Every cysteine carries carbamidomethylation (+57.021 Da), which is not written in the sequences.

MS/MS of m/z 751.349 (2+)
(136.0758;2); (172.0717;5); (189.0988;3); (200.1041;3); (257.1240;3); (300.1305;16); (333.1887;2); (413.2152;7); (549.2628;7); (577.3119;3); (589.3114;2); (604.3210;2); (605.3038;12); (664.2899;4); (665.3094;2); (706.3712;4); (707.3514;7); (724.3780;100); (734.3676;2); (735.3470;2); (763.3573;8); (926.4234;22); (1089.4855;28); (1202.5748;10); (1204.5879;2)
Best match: [+43.0058]-GAQLYYVDSEGTR
How sure: fairly confident, 85%
Other candidates: something unlisted (doubtful, 15%)
Mods: carbamylation on the N-terminus
Molecular formula: C64H96N18O24
Measured neutral mass: 1500.683 Da
Fragment matches:
(136.0758;2) immonium Y; (172.0717;5) b2; (189.0988;3) n/a; (200.1041;3) int AQ; (257.1240;3) n/a; (300.1305;16) b3; (333.1887;2) y3; (413.2152;7) b4; (549.2628;7) y5; (577.3119;3) n/a; (589.3114;2) n/a; (604.3210;2) n/a; (605.3038;12) n/a; (664.2899;4) y6; (665.3094;2) n/a; (706.3712;4) n/a; (707.3514;7) n/a; (724.3780;100) n/a; (734.3676;2) n/a; (735.3470;2) n/a; (763.3573;8) y7; (926.4234;22) y8; (1089.4855;28) y9; (1202.5748;10) y10; (1204.5879;2) n/a

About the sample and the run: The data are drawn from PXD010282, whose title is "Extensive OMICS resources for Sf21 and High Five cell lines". Organisms in this study: Spodoptera frugiperda and Trichoplusia ni. Experimental condition: strain: High Five; material: cells; extract: tryptic peptides, high pH reversed-phase prefractionated; method: MaxQuant Andromeda peak list, HCD FTMS. The digestion used trypsin. The software merged each recognised isotope cluster into one peak at charge 1.